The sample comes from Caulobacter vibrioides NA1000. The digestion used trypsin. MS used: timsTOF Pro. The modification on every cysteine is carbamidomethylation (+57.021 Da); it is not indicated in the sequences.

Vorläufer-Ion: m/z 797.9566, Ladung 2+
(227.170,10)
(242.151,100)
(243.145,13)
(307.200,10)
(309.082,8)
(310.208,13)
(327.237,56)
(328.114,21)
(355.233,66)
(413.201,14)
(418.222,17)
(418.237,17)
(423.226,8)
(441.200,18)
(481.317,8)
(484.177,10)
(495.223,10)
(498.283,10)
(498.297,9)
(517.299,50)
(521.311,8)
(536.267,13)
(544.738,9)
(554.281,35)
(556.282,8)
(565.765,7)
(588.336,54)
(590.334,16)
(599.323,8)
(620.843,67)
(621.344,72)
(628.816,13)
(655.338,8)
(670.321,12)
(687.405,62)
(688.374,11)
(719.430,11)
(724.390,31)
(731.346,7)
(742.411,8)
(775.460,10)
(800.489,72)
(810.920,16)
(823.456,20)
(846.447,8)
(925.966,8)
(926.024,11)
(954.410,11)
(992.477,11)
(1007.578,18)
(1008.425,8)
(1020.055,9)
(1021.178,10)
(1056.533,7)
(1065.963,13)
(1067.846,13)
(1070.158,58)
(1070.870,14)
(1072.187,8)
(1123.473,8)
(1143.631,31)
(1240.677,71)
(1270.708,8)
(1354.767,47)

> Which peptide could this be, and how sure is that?
* AGLLPDDILVAVN[Deamidated]GVK, high

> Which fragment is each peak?
  517.299 y5
  588.336 y6
  687.405 y7
  800.489 y8
  1143.631 y11
  1240.677 y12
  620.843 y12++
  242.151 b3
  355.233 b4
  1007.578 b10
  327.237 a4
  328.114 PDD internal
  441.200 LPDD internal
  554.281 PDDIL internal
  621.344 y12++ M+1

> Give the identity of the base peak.
The peak at m/z 242.151 comes from b3, that is, the first 3 residues (AGL), charge 1+.